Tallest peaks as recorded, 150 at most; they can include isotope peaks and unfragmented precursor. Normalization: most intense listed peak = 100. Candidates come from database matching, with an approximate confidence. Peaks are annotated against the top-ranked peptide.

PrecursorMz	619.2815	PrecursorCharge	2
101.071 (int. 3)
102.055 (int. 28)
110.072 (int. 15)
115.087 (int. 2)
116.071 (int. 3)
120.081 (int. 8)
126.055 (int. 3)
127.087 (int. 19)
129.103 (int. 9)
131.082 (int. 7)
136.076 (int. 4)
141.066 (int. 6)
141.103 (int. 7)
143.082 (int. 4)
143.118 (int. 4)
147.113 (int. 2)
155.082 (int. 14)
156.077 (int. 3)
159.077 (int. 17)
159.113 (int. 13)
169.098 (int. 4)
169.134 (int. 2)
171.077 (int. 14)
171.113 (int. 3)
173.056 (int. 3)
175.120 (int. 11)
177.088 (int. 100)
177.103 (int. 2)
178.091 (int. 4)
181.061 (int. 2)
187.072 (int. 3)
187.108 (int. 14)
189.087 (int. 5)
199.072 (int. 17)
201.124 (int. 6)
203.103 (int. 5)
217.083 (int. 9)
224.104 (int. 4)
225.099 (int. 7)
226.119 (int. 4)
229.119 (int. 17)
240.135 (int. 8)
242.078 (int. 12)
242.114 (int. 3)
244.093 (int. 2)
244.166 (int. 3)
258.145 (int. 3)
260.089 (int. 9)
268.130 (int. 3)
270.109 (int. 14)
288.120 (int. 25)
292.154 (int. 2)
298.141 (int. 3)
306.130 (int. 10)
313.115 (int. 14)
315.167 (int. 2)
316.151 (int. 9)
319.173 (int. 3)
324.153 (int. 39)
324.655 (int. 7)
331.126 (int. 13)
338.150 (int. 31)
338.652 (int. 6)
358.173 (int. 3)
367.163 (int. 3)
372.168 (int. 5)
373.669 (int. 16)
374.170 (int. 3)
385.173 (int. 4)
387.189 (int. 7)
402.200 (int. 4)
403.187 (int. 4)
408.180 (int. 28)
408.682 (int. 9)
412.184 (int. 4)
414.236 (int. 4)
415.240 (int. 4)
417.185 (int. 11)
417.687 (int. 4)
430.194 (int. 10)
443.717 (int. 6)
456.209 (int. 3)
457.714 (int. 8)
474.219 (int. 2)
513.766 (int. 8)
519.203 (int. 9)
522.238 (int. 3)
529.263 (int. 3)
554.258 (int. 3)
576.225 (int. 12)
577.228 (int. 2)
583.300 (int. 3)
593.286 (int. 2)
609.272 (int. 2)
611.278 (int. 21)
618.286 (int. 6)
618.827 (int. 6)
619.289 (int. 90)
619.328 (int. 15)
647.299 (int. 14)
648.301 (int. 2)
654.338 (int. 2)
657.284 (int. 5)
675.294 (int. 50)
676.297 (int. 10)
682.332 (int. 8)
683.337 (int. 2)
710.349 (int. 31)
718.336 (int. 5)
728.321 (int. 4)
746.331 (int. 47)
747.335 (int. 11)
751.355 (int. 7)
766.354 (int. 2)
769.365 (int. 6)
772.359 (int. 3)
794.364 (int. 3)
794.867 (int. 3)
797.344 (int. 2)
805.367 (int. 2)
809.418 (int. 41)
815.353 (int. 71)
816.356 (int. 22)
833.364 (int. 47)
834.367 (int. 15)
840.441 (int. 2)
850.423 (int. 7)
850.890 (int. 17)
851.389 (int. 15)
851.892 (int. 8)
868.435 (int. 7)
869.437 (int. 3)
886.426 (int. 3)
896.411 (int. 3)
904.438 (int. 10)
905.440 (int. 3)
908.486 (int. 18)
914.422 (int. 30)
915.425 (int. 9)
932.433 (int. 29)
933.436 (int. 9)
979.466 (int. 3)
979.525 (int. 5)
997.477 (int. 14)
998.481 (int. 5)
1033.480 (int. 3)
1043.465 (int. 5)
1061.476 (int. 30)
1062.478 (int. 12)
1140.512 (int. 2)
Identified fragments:
- y2, 177.088
- y3, 306.130
- b2, 225.099
- b3, 372.168
- b4, 519.203
- b5, 576.225
- b6, 675.294
- b6(2+), 338.150
- b7, 746.331
- b7(2+), 373.669
- b8, 833.364
- b8(2+), 417.185
- b9, 932.433
- b10, 1061.476
- y2-H2O, 159.077
- y3-H2O, 288.120
- y4-H2O, 387.189
- y5-H2O, 474.219
- b6-H2O, 657.284
- b7-CH4SO, 682.332
- b7-H2O, 728.321
- b8-CH4SO, 769.365
- b8-H2O, 815.353
- b8-H2O(2+), 408.180
- b9-CH4SO, 868.435
- b9-H2O, 914.422
- b9-H2O(2+), 457.714
- b10-CH4SO, 997.477
- b10-H2O, 1043.465
- b10-H2O(2+), 522.238
- a6, 647.299
- a7, 718.336
- a8, 805.367
- a9, 904.438
- a10, 1033.480
- internal VA-CO, 143.118
- internal SV-CO, 159.113
- internal SV-H2O, 169.098
- internal VA, 171.113
- internal SV, 187.108
- internal ES-CO, 189.087
- internal ES-H2O, 199.072
- internal VE-CO, 201.124
- internal ES, 217.083
- internal VE, 229.119
- internal VAS-H2O, 240.135
- internal VAS, 258.145
- internal SVE-H2O, 298.141
- internal GVAS, 315.167
- internal SVE, 316.151
- internal SVES, 403.187
- immonium E, 102.055
- immonium H, 110.072
- immonium F, 120.081
- y2 isotope, 178.091
- b6(2+) isotope, 338.652
- b7(2+) isotope, 374.170
- b8-H2O(2+) isotope, 408.682
- b8(2+) isotope, 417.687
- b5 isotope, 577.228
- a6 isotope, 648.301
- b6 isotope, 676.297
- b7-CH4SO isotope, 683.337
- b7 isotope, 747.335
- b8-H2O isotope, 816.356
- b8 isotope, 834.367
- b9-CH4SO isotope, 869.437
- a9 isotope, 905.440
- b9-H2O isotope, 915.425
- b9 isotope, 933.436
- b10-CH4SO isotope, 998.481
- b10 isotope, 1062.478
Suggested sequence: HSFM(ox)GVASVESA (99%)
Mods: oxidation on M4
Molecular formula: C52H80N14O19S
Calculated monoisotopic mass: 1236.5445 Da
Share of listed intensity explained: 60%
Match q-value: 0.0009
Measured neutral mass: 1236.548 Da
Cleavage: one end was not made by the enzyme
Order taken from the database: H1-S2, S11-A12

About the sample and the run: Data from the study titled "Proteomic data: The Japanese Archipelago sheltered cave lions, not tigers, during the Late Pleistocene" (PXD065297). The sample: organism: Panthera tigris; material: bone; setting: modern museum specimen; extract: ammonium bicarbonate extraction, trypsin digestion. Protease for the digest: trypsin. Mass spectrometer Orbitrap Exploris 480, fragmentation HCD.